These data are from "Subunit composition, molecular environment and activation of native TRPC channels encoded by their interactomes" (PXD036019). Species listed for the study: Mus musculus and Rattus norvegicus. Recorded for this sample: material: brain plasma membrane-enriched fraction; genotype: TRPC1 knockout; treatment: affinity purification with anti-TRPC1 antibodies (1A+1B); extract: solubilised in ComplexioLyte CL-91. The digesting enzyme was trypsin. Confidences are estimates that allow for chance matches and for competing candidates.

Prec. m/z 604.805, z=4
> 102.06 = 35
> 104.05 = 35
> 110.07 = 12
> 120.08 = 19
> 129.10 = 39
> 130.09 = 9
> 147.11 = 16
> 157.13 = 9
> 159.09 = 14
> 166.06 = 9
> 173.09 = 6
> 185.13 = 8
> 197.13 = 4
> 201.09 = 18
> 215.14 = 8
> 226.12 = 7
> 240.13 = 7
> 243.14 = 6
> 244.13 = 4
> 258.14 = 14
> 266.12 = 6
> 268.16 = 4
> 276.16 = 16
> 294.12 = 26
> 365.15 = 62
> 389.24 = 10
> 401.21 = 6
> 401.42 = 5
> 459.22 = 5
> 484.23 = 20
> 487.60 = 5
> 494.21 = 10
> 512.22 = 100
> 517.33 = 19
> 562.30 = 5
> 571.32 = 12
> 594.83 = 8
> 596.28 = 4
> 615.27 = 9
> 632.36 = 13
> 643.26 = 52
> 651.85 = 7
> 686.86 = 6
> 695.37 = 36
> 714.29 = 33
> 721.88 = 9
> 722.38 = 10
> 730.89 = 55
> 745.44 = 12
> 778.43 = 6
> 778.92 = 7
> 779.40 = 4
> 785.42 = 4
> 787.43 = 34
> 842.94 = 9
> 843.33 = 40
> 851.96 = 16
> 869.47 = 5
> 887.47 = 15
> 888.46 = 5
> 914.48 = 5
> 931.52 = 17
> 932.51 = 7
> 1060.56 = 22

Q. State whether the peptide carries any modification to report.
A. Yes, modified as follows: formylation on the N-terminus.

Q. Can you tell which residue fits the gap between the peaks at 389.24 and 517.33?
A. Between the peaks lies a gap of 128.09, matching lysine (K), for which the residue mass is 128.09.

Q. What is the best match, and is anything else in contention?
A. [+27.9949]-HQAFMAELASNKEWLDKIEK (fairly high)

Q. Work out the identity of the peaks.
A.
ion	m/z
b4	512.22
b3	365.15
y12++	730.89
b5	643.26
b7	843.33
y1-H2O	129.10
y11++	695.37
Imm-M	104.05
Imm-E	102.06
y13++	787.43
b6	714.29
b2	294.12
y8	1060.56
a4	484.23
y4	517.33
Imm-F	120.08
int(AE)	201.09
y7	931.52
y14++	851.96
y1	147.11
y2	276.16
y15++	887.47
y2-H2O	258.14
Imm-W	159.09
y5	632.36
Imm-H	110.07
y6	745.44
b4-H2O	494.21
y12-NH3++	722.38
y3	389.24
a5	615.27
int(LA-CO)	157.13
y12-H2O++	721.88
y14-H2O++	842.94
y1-NH3	130.09
b1	166.06
int(LA)	185.13
y9++	594.83
y10++	651.85
y13-NH3++	778.92
y13-H2O++	778.43
int(AE-CO)	173.09
y11-NH3++	686.86
int(ASNK)	401.21
int(NK)	243.14
a2	266.12
y12+++	487.60
y7-NH3	914.48
int(SNKE)	459.22
int(DK)	244.13

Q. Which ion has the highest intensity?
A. m/z 512.22 is identified as b4, representing the first 4 residues (HQAF), charge 1+.